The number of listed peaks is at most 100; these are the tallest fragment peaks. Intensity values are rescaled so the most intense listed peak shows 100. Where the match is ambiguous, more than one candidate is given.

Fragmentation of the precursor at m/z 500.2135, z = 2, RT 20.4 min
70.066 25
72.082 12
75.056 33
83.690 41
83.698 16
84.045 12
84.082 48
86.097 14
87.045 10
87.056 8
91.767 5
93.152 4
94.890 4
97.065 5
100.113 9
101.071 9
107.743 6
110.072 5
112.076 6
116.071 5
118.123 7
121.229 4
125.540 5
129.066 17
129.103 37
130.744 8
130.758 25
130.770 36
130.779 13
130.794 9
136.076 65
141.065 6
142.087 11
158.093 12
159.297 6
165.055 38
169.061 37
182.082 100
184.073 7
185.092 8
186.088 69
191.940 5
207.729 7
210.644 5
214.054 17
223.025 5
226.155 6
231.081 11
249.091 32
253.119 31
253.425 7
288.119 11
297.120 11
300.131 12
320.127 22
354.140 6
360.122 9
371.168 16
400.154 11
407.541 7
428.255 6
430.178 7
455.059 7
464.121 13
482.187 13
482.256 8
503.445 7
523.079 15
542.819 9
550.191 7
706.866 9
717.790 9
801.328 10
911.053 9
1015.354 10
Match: GQNAQTM(ox)AY (0.99)
Chemical formula: C40H62N12O16S
Calculated mass: 998.4127 Da
Error: -0.3 ppm
Share of listed intensity explained: 36%
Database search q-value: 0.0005
Protein: Cold shock domain-containing protein E1 (CSDE1, O75534)
Taxon: Homo sapiens
Order taken from the database: G1-Q2, Q5-T6
Peak annotations:
ion	m/z
immonium Q-NH3	84.045
immonium N	87.056
immonium Q	101.071
immonium Y	136.076
a(2)	158.093
b(2)-NH3	169.061
y(1)	182.082
b(2)	186.088
y(2)	253.119
b(3)	300.131
internal TM(ox)A	320.127
b(4)-NH3	354.140
b(4)	371.168
y(3)	400.154
b(8)-NH3	801.328

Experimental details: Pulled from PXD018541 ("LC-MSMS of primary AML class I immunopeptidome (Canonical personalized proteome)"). The sample was sourced from Homo sapiens. Conditions of this sample: material: leukemic blasts; clinical group: acute myeloid leukemia; extract: MHC class I peptides. Prep note: protease digestion skipped. Acquisition was done on Q Exactive HF.